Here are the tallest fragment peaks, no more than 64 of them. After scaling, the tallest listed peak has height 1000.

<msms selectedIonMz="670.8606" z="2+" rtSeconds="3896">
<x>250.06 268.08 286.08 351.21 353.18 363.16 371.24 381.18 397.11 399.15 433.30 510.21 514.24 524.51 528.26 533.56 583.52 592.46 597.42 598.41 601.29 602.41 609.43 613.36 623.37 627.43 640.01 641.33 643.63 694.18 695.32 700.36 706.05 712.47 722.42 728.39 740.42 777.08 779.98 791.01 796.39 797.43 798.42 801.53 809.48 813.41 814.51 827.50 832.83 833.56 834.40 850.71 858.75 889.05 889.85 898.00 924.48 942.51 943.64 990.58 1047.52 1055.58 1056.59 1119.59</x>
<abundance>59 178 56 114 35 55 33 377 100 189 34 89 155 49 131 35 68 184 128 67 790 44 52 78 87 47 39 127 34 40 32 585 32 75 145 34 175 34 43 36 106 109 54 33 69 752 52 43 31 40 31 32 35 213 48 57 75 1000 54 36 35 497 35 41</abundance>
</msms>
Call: [+27.9949]-EKLELVSYFGK
Confidence: 0.75
Next best: EK[+27.9949]LELVSYFGK 0.15
Same sequence; the site is what is uncertain.
From protein: 2',3'-cyclic-nucleotide 3'-phosphodiesterase (Cnp, P16330)
Residues: 233-243
Taxon: Mus musculus
Marked peaks (first sequence):
y3: 351.21
y4: 514.24
y5: 601.29
y6: 700.36
y7: 813.41
y8: 942.51
y9: 1055.58
y10^2: 592.46
b2: 286.08
b3: 399.15
b4: 528.26
b5: 641.33
b6: 740.42
b7: 827.50
b8: 990.58
y7-17: 796.39
y8-18: 924.48
b2-18: 268.08
b3-18: 381.18
b4-18: 510.21
b5-18: 623.37
b6-18: 722.42
b7-18: 809.48
b9-18: 1119.59
a3: 371.24
a5: 613.36
y5 isotope: 602.41
y7 isotope: 814.51
y8 isotope: 943.64
y9 isotope: 1056.59

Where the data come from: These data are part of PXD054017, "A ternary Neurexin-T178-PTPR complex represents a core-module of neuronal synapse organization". Species in the dataset: Mus musculus and Rattus norvegicus. The sample: material: brain membrane fraction; treatment: affinity purification with anti-NRX1-3; method: Orbitrap Elite, CID top10. The digesting enzyme was trypsin. Fragmented using CID. Fragments were measured at unit resolution, so match them within 0.5 m/z.